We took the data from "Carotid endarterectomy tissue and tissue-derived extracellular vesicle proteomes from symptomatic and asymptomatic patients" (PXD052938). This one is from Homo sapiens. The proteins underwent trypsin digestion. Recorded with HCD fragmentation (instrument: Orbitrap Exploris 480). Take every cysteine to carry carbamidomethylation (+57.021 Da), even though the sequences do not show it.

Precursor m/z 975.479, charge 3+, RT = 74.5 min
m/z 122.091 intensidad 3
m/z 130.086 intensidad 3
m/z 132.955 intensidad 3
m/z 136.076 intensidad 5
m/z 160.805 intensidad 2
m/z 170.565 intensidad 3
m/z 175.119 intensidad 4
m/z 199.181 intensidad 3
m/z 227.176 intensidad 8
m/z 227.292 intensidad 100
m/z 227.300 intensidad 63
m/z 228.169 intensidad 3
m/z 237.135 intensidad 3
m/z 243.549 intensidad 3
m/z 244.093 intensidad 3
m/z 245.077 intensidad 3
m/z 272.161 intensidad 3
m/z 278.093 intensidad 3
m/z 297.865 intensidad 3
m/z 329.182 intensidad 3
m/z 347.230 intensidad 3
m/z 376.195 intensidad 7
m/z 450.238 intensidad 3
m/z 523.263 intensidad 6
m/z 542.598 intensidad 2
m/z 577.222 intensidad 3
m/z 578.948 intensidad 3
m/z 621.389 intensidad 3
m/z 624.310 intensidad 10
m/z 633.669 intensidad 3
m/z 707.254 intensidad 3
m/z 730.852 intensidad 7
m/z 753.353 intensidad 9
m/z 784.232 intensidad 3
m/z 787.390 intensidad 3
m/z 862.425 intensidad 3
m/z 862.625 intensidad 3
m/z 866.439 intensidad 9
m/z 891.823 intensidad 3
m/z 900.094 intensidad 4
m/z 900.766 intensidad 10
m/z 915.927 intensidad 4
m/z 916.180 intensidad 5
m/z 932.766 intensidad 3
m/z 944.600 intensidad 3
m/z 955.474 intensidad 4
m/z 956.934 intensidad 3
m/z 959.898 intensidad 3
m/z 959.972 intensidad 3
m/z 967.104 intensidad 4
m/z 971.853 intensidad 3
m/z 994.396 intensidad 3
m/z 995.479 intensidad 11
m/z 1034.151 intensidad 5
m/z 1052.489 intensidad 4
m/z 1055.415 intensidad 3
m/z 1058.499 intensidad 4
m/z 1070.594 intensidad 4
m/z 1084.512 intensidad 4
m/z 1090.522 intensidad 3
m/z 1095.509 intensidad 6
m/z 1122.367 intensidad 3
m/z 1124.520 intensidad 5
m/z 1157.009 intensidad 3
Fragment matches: 175.119 [y1 +R], 376.195 [y3 +NS], 523.263 [y4 +F], 624.310 [y5 +T], 753.353 [y6 +E], 866.439 [y7 +L], 995.479 [y8 +E], 1124.520 [y9 +E], 900.094 [y24^3+], 227.176 [b2 +IL], 199.181 [a2]
Sequences that fit:
1. ILAQTLTDGGVM[Oxidation]DELINEELETFNSR (fairly confident)
Modified residues: oxidation on M12
Chemical formula: C124H202N32O47S
Monoisotopic mass: 2923.4121 Da
Intensity explained: 18%
Bond coverage: 9 of 25
Protein's organism: Homo sapiens
Order not shown by the fragments: A3-N17, N24-S25